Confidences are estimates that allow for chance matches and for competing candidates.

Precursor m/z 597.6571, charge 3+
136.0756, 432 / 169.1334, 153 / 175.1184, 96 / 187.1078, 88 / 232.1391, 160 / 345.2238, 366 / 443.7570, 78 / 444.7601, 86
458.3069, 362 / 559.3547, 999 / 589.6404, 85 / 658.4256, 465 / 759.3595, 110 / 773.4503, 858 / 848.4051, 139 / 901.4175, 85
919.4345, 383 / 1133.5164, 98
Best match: EWPHGVAAAVDVTLLGR
P(correct): 99%
Next best: none found
Elemental formula: C81H127N23O23
Intensity explained: 80%
Backbone bonds with an ion: 9 of 16
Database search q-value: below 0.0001
Observed mass: 1789.949 Da
Order taken from the database: E1-A8
Ions assigned:
- y_5, 559.3547
- y_7, 773.4503
- y_6, 658.4256
- b_9, 919.4345
- y_3, 345.2238
- y_4, 458.3069
- y_2, 232.1391
- b_8, 848.4051
- b_7-H2O, 759.3595
- y_1, 175.1184
- b_9-H2O, 901.4175

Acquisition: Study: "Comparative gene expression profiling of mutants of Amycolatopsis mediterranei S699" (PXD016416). This sample is of Amycolatopsis mediterranei S699 origin. The sample: material: cells. Proteolytic enzyme: trypsin. These spectra were measured on Q Exactive.